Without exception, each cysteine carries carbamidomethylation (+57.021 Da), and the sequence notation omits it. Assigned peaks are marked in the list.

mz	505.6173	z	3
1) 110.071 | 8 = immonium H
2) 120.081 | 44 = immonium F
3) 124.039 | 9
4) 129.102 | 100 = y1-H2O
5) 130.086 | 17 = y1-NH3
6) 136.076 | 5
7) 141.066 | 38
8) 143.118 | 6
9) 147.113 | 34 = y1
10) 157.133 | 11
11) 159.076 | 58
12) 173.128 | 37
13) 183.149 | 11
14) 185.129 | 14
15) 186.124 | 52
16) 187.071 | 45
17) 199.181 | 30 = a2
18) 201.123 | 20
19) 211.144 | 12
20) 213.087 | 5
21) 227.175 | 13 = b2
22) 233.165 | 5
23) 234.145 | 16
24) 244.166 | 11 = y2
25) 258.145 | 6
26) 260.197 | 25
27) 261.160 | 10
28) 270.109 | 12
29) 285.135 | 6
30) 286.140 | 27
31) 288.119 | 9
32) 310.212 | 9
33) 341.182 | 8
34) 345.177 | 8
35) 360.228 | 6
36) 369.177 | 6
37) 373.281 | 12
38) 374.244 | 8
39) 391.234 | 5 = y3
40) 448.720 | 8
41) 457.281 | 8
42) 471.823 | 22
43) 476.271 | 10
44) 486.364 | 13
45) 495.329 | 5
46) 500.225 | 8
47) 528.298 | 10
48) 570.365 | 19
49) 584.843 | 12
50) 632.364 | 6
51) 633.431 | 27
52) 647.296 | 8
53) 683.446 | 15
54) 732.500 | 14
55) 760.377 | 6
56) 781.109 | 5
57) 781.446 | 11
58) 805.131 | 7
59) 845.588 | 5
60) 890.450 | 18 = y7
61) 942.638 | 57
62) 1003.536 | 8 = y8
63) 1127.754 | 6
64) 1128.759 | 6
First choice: ILDGLITNFHFPK [high]
Calculated mass: 1513.8293 Da | Measured neutral mass: 1513.830 Da | Residues whose order the peaks leave open: D3-L5, T7-H10
Likely co-fragmented peptide: GETVGKPLVFLILK (3+), giving 187.071 b2 | 260.197 y2 | 288.119 b3 | 373.281 y3 | 486.364 y4 | 633.431 y5 | 732.500 y6 | 845.588 y7 | 942.638 y8 | 1127.754 y10

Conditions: The digesting enzyme was trypsin. Setup: Orbitrap Exploris 480, HCD.